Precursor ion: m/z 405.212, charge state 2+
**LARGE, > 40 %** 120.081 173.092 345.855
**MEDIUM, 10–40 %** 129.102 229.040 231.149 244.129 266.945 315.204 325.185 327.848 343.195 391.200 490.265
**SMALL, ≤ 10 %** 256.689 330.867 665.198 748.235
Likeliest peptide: SVGVFFPG, outside chance; or KDVFFGP, outside chance; or KDVFLGM, outside chance; or KDFVPFG, outside chance
Different peptides fit this precursor.
Measured neutral mass: 808.409 Da
Matched peaks (top candidate): 120.081 Imm-F, 173.092 y2, 244.129 b3, 315.204 a4, 325.185 b4-H2O, 343.195 b4, 490.265 b5

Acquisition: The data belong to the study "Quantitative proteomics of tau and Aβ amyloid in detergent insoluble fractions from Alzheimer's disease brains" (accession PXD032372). The sample material stems from Homo sapiens. Conditions of this sample: material: frontal cortex; clinical group: Alzheimer's disease. The peptides come from proteins digested with Lys-N. Acquisition details: instrument Orbitrap Eclipse, fragmentation HCD.